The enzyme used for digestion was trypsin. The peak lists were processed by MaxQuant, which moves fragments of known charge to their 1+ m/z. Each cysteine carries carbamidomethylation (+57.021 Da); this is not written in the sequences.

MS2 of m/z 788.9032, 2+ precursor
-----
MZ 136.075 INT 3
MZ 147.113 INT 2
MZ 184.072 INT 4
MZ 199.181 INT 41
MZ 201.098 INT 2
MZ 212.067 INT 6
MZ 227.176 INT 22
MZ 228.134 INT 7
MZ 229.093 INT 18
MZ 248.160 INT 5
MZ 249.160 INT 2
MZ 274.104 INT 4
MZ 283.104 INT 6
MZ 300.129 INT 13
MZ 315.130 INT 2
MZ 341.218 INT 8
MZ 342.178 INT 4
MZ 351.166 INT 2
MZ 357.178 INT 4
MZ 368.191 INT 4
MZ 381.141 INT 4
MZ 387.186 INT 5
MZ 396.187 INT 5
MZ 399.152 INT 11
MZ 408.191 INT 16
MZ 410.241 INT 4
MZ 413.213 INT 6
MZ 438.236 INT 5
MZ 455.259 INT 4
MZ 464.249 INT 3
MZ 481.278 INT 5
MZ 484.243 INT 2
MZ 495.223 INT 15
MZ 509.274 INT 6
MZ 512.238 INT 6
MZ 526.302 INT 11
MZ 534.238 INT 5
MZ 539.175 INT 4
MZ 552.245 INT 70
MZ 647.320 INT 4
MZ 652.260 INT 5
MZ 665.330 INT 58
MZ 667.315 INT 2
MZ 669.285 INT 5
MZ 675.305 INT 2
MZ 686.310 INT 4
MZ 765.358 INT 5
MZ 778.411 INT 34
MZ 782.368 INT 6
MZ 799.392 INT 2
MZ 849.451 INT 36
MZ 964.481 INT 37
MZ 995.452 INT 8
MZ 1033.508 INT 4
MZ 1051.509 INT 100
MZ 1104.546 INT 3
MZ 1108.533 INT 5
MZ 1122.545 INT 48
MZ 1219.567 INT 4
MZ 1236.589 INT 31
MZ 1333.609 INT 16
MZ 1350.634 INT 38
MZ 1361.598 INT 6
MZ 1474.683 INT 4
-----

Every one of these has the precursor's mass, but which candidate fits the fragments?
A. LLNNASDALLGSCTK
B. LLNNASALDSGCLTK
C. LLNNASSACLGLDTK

A; LLNNASDALLGSCTK.

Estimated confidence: confident, 99%
What each peak is: 147.113 y1, 199.181 a2, 201.098 NN-CO internal, 227.176 b2, 228.134 LN internal, 229.093 NN internal, 248.160 y2, 274.104 ASD internal, 300.129 NNA internal, 341.218 b3, 342.178 LNN internal, 387.186 SDAL internal, 408.191 y3, 413.213 LNNA internal, 438.236 b4-NH3, 455.259 b4, 495.223 y4, 509.274 b5-NH3, 526.302 b5, 534.238 y5-H2O, 552.245 y5, 647.320 y6-H2O, 665.330 y6, 778.411 y7, 782.368 b8-NH3, 799.392 b8, 849.451 y8, 964.481 y9, 1033.508 y10-H2O, 1051.509 y10, 1104.546 y11-H2O, 1122.545 y11, 1219.567 y12-NH3, 1236.589 y12, 1333.609 y13-NH3, 1350.634 y13